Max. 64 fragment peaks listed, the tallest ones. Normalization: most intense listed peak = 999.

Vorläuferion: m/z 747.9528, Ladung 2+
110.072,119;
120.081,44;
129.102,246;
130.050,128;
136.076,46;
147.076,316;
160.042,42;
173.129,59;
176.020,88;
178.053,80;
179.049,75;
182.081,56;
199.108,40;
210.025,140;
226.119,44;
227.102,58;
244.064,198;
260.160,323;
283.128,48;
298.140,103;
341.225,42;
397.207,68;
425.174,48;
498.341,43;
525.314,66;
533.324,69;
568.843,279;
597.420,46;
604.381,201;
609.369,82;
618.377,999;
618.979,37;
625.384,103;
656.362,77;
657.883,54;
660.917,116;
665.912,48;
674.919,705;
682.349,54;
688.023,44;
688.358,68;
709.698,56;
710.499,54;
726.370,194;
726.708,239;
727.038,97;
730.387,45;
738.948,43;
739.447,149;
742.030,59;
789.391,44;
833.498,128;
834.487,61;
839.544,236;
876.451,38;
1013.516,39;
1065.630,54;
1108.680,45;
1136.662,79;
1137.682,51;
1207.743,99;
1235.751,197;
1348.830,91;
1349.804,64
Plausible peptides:
* AIRKKIEPEAVLQ | 99%
Modifications: none; Chemical formula: C67H119N19O19; Monoisotopic mass: 1493.8930 Da; From protein: Band 4.1-like protein 1 (EPB41L1, Q9H4G0); Taxon: Homo sapiens; Termini: one end was not made by the enzyme; Order not fixed by the main ion series: A1-R3, P8-E9
Labelled peaks:
y1-NH3 130.050
y1 147.076
int EP-CO 199.108
int EP 227.102
y2 260.160
int PEA 298.140
b3 341.225
int PEAV 397.207
b9++ 533.324
b10++ 568.843
b5 597.420
b11-H2O++ 609.369
b11++ 618.377
y6 656.362
b12-H2O++ 665.912
b12++ 674.919
b6 710.499
prec-H2O++ 738.948
prec-NH3++ 739.447
b7 839.544
a11 1207.743
b11 1235.751
b12 1348.830

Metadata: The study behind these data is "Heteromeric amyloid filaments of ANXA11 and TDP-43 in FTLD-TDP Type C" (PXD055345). Source organism: Homo sapiens. The sample: material: prefrontal cortex, sarkosyl-insoluble filament extract; clinical group: FTLD-TDP type C; extract: sarkosyl-insoluble, chymotrypsin digest; fraction: 3. Protein cleavage by chymotrypsin. MS instrument: Q Exactive Plus | fragmentation: HCD.